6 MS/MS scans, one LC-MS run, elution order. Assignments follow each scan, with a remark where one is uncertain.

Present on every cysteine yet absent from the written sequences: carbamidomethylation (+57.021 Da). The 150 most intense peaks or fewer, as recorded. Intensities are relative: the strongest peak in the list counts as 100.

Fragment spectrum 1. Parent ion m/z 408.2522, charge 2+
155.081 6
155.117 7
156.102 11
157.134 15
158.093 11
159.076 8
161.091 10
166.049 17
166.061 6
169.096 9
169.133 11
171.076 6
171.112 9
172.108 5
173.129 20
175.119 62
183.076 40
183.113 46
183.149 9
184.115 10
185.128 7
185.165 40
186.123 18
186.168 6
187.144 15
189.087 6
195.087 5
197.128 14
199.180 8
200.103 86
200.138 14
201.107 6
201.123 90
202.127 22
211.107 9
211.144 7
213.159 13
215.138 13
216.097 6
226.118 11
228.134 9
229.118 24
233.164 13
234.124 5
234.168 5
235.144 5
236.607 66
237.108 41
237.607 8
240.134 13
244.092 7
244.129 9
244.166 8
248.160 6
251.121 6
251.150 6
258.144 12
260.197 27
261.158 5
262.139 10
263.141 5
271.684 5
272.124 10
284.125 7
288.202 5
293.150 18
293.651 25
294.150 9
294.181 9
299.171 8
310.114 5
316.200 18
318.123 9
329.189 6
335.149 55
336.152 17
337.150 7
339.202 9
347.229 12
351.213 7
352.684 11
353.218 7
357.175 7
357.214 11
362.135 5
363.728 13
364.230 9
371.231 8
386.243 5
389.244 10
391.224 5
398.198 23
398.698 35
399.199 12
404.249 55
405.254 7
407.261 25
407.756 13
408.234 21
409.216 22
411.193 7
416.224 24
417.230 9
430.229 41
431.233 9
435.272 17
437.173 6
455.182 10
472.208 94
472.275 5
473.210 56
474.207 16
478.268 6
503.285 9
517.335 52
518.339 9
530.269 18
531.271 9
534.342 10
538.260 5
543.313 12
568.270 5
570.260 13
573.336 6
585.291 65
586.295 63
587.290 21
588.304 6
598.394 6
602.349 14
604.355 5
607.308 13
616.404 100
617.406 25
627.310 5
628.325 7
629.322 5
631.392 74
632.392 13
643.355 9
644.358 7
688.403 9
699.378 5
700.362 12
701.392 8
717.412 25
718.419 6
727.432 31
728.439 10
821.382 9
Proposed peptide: AQVIGSLK (80%)
Assigned peaks:
a2 172.108
b2-NH3 183.076
b2 200.103
b2 M+1 201.107
int(IGS-H2O) 240.134
int(IGS) 258.144
y2 260.197
b3 299.171
y3 347.229
int(VIGS) 357.214
y7-H2O^2 363.728
y7-H2O^2 M+1 364.230
int(IGSL) 371.231
y4-H2O 386.243
y4 404.249
y4 M+1 405.254
y5 517.335
y5 M+1 518.339
y6-H2O 598.394
y6 616.404
y6 M+1 617.406
y7-NH3 727.432
y7-NH3 M+1 728.439

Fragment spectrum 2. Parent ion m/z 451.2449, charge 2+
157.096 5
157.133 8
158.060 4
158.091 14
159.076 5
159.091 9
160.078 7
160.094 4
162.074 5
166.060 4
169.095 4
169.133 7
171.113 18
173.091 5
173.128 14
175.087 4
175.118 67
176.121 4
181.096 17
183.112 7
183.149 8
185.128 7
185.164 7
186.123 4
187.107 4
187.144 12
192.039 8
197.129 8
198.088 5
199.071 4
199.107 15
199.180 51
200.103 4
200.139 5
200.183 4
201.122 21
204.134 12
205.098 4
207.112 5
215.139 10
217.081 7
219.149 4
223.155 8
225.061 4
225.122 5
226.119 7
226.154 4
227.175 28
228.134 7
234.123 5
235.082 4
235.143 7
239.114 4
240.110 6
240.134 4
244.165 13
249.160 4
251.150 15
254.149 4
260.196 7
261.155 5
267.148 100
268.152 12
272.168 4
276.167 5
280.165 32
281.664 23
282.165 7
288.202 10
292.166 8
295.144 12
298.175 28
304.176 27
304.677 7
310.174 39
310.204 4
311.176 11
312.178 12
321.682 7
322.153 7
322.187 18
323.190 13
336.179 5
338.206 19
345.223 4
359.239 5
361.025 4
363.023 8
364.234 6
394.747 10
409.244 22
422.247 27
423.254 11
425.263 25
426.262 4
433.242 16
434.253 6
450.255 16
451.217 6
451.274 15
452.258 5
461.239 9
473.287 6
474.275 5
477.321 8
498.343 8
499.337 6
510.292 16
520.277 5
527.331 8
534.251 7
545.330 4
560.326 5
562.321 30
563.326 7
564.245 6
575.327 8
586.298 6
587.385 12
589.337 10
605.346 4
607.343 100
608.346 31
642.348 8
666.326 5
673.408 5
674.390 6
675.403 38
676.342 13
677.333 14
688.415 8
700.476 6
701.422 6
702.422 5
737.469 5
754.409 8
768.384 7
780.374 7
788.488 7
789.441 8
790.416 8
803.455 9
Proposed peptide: FFPTVYK (85%)
Formula: C47H64N8O10
Backbone bonds with an ion: 5 of 6
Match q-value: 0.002
Assigned peaks:
a2 267.148
a2 M+1 268.152
int(PTV-H2O) 280.165
y2-H2O 292.166
b2 295.144
int(PTV) 298.175
y5^2 304.176
y5^2 M+1 304.677
y2 310.174
y2 M+1 311.176
y3 409.244
int(PTVY) 461.239
y4 510.292
y5-H2O 589.337
y5 607.343
y5 M+1 608.346
y6 754.409

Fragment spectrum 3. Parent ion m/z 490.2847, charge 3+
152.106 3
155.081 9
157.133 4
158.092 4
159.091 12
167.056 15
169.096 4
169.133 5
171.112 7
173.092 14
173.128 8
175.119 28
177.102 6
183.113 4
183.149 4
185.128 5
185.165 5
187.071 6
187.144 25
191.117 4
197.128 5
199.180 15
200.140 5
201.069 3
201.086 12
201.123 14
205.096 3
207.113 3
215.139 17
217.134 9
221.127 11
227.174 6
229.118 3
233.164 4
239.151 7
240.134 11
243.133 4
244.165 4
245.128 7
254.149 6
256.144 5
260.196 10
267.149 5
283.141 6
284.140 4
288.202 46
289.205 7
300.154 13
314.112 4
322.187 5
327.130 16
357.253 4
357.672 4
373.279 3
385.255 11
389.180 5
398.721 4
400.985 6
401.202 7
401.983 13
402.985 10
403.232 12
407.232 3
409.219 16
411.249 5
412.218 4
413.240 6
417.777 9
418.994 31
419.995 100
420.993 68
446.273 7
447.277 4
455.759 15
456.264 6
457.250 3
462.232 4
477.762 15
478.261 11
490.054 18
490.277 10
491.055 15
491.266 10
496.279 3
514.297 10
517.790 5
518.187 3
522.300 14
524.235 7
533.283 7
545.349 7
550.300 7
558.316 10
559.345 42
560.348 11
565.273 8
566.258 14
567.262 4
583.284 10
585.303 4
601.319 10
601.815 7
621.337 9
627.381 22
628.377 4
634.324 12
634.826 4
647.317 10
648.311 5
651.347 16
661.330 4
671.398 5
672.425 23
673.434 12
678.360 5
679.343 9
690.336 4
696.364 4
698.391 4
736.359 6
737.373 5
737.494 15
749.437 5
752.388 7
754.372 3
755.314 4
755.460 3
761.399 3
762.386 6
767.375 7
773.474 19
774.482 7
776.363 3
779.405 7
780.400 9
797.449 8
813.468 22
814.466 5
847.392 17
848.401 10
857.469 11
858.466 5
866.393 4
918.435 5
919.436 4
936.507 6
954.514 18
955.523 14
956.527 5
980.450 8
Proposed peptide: QKPGGDITLGELLK (95%)
Formula: C65H113N17O21
Backbone bonds with an ion: 7 of 13
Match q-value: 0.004
Assigned peaks:
b3-NH3^2 169.096
y3^2 187.144
b2-H2O 239.151
b2-NH3 240.134
y2 260.196
b6-H2O^2 283.141
int(LGE) 300.154
int(PGGD) 327.130
y3 373.279
int(TLGE) 401.202
int(LGEL) 413.240
b9^2 455.759
b9^2 M+1 456.264
y11^2 558.316
y5 559.345
y5 M+1 560.348
b6-H2O 565.273
b6-NH3 566.258
b6-NH3 M+1 567.262
b6 583.284
y6 672.425
y6 M+1 673.434
b7-H2O 678.360
b7-NH3 679.343
b7 696.364
y7-H2O 755.460
y7 773.474
y7 M+1 774.482
b8-H2O 779.405
b8-NH3 780.400

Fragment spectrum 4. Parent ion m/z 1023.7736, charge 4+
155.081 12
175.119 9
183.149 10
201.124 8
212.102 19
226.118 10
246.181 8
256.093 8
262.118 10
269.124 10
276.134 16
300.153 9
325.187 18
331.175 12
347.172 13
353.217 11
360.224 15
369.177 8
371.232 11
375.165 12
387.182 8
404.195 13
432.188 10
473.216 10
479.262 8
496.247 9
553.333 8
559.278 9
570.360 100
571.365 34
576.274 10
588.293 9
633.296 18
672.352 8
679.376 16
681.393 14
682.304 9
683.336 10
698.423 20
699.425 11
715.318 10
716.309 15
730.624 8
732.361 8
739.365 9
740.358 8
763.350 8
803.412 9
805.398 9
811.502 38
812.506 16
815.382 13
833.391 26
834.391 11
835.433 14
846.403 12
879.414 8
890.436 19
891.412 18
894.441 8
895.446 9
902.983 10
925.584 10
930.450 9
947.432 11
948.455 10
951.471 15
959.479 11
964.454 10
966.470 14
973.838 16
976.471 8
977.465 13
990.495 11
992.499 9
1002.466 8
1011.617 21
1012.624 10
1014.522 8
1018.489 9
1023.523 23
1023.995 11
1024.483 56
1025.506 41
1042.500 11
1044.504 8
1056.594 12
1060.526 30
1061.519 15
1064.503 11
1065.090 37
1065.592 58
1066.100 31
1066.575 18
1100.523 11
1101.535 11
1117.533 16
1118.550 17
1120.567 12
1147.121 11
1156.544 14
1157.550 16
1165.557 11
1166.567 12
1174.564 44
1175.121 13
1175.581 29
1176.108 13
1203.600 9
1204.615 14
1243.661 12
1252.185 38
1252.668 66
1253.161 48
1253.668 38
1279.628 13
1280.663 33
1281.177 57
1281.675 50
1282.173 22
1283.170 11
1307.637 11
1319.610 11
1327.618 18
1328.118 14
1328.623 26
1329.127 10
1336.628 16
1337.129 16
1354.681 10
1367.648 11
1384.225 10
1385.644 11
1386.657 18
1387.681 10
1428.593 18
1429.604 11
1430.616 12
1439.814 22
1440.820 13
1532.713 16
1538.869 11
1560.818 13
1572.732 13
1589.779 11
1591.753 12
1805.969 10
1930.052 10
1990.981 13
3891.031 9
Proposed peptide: unidentified

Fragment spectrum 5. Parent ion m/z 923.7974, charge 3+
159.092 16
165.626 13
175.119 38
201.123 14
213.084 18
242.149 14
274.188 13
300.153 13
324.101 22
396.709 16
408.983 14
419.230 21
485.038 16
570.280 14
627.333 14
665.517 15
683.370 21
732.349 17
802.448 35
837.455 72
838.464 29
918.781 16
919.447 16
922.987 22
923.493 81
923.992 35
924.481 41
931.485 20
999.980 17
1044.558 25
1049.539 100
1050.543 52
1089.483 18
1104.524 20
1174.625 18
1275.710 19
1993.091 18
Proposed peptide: not identified

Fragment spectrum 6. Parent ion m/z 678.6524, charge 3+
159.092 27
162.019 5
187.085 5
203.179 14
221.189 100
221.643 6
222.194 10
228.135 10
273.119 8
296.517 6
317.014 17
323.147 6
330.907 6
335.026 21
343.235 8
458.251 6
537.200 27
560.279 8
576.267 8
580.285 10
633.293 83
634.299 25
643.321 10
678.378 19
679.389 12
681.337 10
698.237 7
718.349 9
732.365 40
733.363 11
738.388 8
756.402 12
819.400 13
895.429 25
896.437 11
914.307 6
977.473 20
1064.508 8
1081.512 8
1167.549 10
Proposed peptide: unidentified

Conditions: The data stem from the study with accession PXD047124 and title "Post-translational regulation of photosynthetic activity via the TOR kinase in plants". Sample from Nicotiana benthamiana. Experimental condition: material: leaf; treatment: biotin labelling; time: 2 h; extract: streptavidin enrichment of biotinylated proteins. The peptides result from digestion with trypsin. Acquired on Q Exactive with HCD.